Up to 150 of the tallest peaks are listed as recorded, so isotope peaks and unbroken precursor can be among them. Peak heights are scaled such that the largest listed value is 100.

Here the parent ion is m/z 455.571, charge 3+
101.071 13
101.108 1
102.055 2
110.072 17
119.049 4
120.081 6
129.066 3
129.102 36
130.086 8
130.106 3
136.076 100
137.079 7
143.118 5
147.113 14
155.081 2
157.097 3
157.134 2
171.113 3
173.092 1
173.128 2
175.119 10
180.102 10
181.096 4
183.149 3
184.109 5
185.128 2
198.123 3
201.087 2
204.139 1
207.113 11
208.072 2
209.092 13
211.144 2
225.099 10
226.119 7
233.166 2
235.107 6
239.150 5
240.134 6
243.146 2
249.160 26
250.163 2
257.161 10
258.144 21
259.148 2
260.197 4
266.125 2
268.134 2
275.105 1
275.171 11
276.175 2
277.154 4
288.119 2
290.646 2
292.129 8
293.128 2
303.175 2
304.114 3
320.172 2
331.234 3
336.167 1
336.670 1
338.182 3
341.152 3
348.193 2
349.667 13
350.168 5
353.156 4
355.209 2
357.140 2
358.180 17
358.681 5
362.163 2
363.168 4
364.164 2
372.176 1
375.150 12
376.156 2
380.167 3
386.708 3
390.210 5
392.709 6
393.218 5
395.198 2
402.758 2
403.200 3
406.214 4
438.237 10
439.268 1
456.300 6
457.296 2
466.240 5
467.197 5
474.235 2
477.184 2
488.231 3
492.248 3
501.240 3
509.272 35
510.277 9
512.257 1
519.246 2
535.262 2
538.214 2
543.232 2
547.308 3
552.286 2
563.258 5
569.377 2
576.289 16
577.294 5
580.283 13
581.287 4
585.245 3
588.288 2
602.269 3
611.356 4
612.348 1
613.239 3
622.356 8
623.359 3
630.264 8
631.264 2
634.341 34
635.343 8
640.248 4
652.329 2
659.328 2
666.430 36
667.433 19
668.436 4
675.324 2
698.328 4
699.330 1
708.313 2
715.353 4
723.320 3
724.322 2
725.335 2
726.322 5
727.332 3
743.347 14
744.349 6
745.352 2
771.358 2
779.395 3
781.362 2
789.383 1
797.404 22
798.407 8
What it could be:
1. ISHQNYIAYQK (99%)
Formula: C62H93N17O18 | Protein match: Ubiquitin carboxyl-terminal hydrolase 48 (USP48, Q86UV5) | Stretches of unproven order: I1-H3
Peaks accounted for: 147.113 -> y1; 275.171 -> y2; 438.237 -> y3; 509.272 -> y4; 622.356 -> y5; 393.218 -> y6^2; 338.182 -> b3; 466.240 -> b4; 580.283 -> b5; 290.646 -> b5^2; 743.347 -> b6; 372.176 -> b6^2; 129.102 -> y1-18; 130.086 -> y1-17; 257.161 -> y2-18; 258.144 -> y2-17; 492.248 -> y4-17; 320.172 -> b3-18; 563.258 -> b5-17; 725.335 -> b6-18; 726.322 -> b6-17; 363.168 -> b6-18^2; 173.128 -> a2; 552.286 -> a5; 715.353 -> a6; 348.193 -> YIA internal; 353.156 -> SHQ internal; 380.167 -> HQN internal; 467.197 -> SHQN internal; 543.232 -> HQNY internal; 101.071 -> Imm-Q; 101.108 -> Imm-K; 110.072 -> Imm-H; 136.076 -> Imm-Y; 130.106 -> y1-18 13C; 137.079 -> Imm-Y 13C; 259.148 -> y2-17 13C; 276.175 -> y2 13C; 510.277 -> y4 13C; 581.287 -> b5 13C; 623.359 -> y5 13C; 744.349 -> b6 13C; 745.352 -> b6 13C2

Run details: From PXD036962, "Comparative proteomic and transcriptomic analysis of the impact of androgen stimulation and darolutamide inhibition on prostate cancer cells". Sampled organism(s): Homo sapiens. The sample: strain: VCaP; material: prostate cancer cell line. Digest: trypsin. The peptide ions were fragmented by HCD; the mass spectrometer was Q Exactive Plus.